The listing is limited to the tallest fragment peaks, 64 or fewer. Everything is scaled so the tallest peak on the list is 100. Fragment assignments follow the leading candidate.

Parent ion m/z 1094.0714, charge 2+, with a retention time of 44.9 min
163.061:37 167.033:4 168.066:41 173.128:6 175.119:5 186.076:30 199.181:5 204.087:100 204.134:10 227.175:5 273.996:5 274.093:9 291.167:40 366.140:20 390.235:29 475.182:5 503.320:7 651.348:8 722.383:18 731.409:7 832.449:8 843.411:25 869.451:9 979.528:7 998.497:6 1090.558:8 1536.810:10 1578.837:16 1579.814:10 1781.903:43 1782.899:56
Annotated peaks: 291.167 (y3), 390.235 (y4), 722.383 (b7), 1536.810 (y15), 204.134 (y2), 869.451 (b8), 651.348 (b6), 503.320 (y5), 998.497 (b9), 227.175 (b2), 199.181 (a2)
Sequence: LLEASHAFEVSDTGNLIVSGK
Match confidence: 99%
Modified residues: none; Calculated monoisotopic mass: 2186.1219 Da; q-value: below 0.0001

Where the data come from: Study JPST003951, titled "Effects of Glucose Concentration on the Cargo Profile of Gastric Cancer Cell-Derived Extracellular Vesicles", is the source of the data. The sample comes from Mus musculus. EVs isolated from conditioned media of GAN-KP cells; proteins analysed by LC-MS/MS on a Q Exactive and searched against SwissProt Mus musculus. Experimental condition: strain: GAN-KP gastric cancer cells; material: extracellular vesicles from conditioned medium. The enzyme used for digestion was trypsin. Which instrument? Q Exactive.